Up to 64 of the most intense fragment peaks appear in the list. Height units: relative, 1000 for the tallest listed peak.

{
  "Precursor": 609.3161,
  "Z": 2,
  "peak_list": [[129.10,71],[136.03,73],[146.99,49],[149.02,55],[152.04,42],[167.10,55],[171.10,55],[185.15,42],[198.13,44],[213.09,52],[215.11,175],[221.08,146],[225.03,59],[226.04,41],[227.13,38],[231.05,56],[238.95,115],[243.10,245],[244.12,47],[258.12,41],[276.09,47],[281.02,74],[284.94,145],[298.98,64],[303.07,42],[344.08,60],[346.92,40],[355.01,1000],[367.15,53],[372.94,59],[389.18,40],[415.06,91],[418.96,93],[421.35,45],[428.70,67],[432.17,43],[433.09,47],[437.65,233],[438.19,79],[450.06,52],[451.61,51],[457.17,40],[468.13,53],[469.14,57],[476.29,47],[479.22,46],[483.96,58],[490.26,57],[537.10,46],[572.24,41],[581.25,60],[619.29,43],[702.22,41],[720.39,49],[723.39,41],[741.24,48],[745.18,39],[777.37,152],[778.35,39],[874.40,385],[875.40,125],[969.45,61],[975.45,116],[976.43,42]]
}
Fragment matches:
129.10 → y1-H2O
146.99 → y1
215.11 → a2
225.03 → b2-H2O
243.10 → b2
258.12 → y2-H2O
276.09 → y2
344.08 → b3
389.18 → y3
437.65 → y8 2+
490.26 → y4
581.25 → b6-H2O
619.29 → y5
720.39 → y6
777.37 → y7
778.35 → y7 M+1
874.40 → y8
875.40 → y8 M+1
975.45 → y9
976.43 → y9 M+1
Ranking:
  LETPGTETIEK (0.99)
Chemical formula: C52H88N12O21 | Precursor mass error: -0.9 ppm | Matched intensity: 37% | Bond coverage: 9 of 10 | Organism: Trichodesmium erythraeum | Neutral mass: 1216.618 Da | Residues the ladder does not order: L1-E2

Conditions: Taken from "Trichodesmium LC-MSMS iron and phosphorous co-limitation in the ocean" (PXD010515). This one is from Trichodesmium erythraeum IMS101. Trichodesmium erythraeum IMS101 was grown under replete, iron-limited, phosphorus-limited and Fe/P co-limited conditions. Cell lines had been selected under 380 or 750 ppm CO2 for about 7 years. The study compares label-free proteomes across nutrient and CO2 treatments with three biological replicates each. Conditions of this sample: strain: IMS101. The proteins had been digested by trypsin. Instrument: Orbitrap Fusion. Expect fragment mass errors of up to 0.5 m/z.